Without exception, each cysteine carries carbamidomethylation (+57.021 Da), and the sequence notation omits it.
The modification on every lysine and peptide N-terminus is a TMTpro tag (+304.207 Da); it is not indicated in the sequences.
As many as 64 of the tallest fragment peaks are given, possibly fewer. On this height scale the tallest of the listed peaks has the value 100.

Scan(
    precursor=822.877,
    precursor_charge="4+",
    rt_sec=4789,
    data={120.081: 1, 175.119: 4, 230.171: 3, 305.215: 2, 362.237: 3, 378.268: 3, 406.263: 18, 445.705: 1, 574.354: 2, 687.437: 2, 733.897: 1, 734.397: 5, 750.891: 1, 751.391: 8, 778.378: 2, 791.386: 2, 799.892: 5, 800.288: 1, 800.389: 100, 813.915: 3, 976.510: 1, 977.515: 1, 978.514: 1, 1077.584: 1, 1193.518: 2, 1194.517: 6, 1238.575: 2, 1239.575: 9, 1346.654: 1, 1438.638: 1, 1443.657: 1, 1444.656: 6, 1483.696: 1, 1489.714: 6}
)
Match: HGM[+15.9949]DEFISSNPCNFDHASLFEMVQR (0.60) or anything else (0.40)
Peak labels:
175.119  y1
445.705  b5^2
1438.638  b10
791.386  y6-18
120.081  immonium F
305.215  intact tag

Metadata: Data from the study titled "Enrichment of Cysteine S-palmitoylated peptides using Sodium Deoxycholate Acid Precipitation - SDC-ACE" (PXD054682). Organisms in this study: Acyrthosiphon pisum and Mus musculus. Recorded for this sample: material: tissue membrane protein fraction (pooled TMT mix of six tissues); tmt channels: kidney, heart, brain, liver, brown adipose tissue, white adipose tissue (2 replicates each), tissue mixture; extract: SDC-ACE enriched de-palmitoylated peptides; method: TMTpro labelling, high pH RP fractionation, Orbitrap Exploris 480, HCD; fraction: high pH fraction 04. The protein sample was treated with trypsin for digestion. Fragment ions were generated by HCD.